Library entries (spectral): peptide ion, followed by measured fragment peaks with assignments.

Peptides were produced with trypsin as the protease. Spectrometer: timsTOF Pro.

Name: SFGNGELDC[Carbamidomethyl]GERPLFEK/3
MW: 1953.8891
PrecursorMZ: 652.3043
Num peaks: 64
207.117 274 a2
235.110 39 b2
235.120 30
240.139 57
258.106 41
274.120 25 b3-H2O
274.129 22
276.159 41 y2
302.099 39
313.120 46
331.128 27
341.114 34
347.203 20
359.119 23
369.193 84
423.225 65 y3
430.157 31
448.251 33
470.153 39
487.177 20
487.257 32 int PLFE
488.178 21
559.207 22
576.307 43
615.353 20 y5-H2O
633.360 155 y5
644.331 35
681.842 98
690.357 69
746.365 101
774.876 191
789.465 99 y6
804.394 171
809.883 30
823.874 29 y14-NH3²⁺
917.478 98
928.448 22
932.334 20
945.553 127
959.492 19
989.455 23
1030.562 24
1031.563 28
1088.441 46
1105.583 135
1234.618 116
1304.564 140
1345.653 115 y11-H2O
1363.679 132 y11
1400.607 23
1493.733 50
1530.719 41
1549.746 197 y13
1646.765 83 y14-NH3
1663.779 258 y14
1675.776 35
1684.750 27
1702.777 180 y15-H2O
1719.771 57
1720.788 999 y15
1720.847 80
1867.862 37 y16
1877.837 27
1905.876 22
Posterior probability: 99%

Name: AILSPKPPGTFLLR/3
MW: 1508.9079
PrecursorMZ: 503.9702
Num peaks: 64
226.157 86
283.160 28
305.160 26
335.203 22
392.227 27
401.284 27 y3
401.300 21
403.239 25
403.252 24
418.194 23
432.196 22
435.182 37
487.209 21
514.822 42 y9²⁺
517.576 27
518.208 28
535.481 37
537.791 31
548.355 39 y4
561.249 23
564.345 32
568.282 30
570.324 21
575.310 66
582.598 23
594.372 25
598.358 21
601.208 21
606.861 89 y11²⁺
607.798 30
608.859 37
614.281 21
620.245 21
621.325 29
629.373 24
631.323 23
632.324 29
647.381 35
675.274 26
682.775 22
692.467 21
698.345 25
702.354 21
706.414 22 y6
707.357 31
719.942 22 y13²⁺
726.277 22
726.419 25
734.430 31
736.303 41
744.429 25
769.436 23
774.350 28
803.479 157 y7
839.452 21
861.524 21 b9
878.509 23
882.519 23 y8-H2O
883.523 23 y8-H2O iso1
900.530 999 y8
901.520 281
1029.634 40
1126.674 28
1325.788 122 y12
Posterior probability: 99%

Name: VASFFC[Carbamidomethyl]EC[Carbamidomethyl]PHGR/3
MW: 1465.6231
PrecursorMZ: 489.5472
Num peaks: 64
207.118 160
215.118 27
232.144 99 y2
235.102 37
235.110 93 int SF
258.148 35 b3
260.143 32
260.150 32
262.087 51 int C[Carbamidomethyl]E-CO
267.149 118
288.137 120
290.080 123 int C[Carbamidomethyl]E
292.079 26
306.144 42 int ASF
308.107 109 int FC[Carbamidomethyl]
309.155 34
309.167 37
313.647 41 y5²⁺
319.143 30
346.142 78
352.175 40 y3-NH3
354.810 36
359.210 27
362.161 47
364.165 41 int SFF-H2O
369.199 128 y3
382.176 28 int SFF
383.178 30
431.213 28
437.146 83 int FC[Carbamidomethyl]E
448.242 63 y4-H2O
449.225 105 y4-NH3
450.108 69 int C[Carbamidomethyl]EC[Carbamidomethyl]
451.189 27
455.176 25 int FFC[Carbamidomethyl]
466.171 30
466.252 996 y4
496.198 30
506.164 36
506.178 26
508.163 29
522.715 34 y8-H2O²⁺
549.263 29
569.182 29
597.177 73 int FC[Carbamidomethyl]EC[Carbamidomethyl]
609.260 68 y5-NH3
626.279 740 y5
737.316 62 y6-H2O
738.303 58 y6-NH3
740.297 27
755.323 592 y6
755.350 40
758.325 27
759.254 34
789.309 59
803.285 48
824.337 36
880.333 25
897.337 86 y7-H2O
898.329 141 y7-NH3
915.355 999 y7
1062.419 644 y8
1209.498 78 y9
1296.531 54 y10
Posterior probability: 99%

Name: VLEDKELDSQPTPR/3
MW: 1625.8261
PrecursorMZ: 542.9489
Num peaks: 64
207.118 42
213.168 71
255.146 51 y2-NH3
272.197 36
355.161 145
356.188 34 y3-NH3
373.174 82
373.214 88 y3
383.209 35
426.246 88
452.259 141 y4-H2O
453.244 48 y4-NH3
466.198 44
470.271 999 y4
484.205 58
487.252 36
488.270 38
498.240 37
502.207 68
514.773 37
572.290 44
577.296 40 y10-NH3²⁺
581.304 108 y5-NH3
586.303 87
597.289 188
598.336 74 y5
601.284 68
615.292 86
616.301 114
643.316 86 y11²⁺
666.315 40
669.309 64
670.296 54
670.390 46
671.307 49
685.356 79 y6
686.369 113 a6
698.843 86 y12-H2O²⁺
699.328 50 y12-NH3²⁺
699.381 32
707.842 75 y12²⁺
712.318 105
714.364 93 b6
716.364 37
728.375 36
730.320 75
738.363 37
755.364 70
764.392 40 y13²⁺
800.385 182 y7
810.419 35 b7-NH3
816.361 57
832.364 407
835.349 32
843.406 114
884.482 34
913.476 139 y8
917.414 36
917.463 34
947.402 98
1042.510 96 y9
1085.450 54
1169.640 71
1416.777 55
Posterior probability: 99%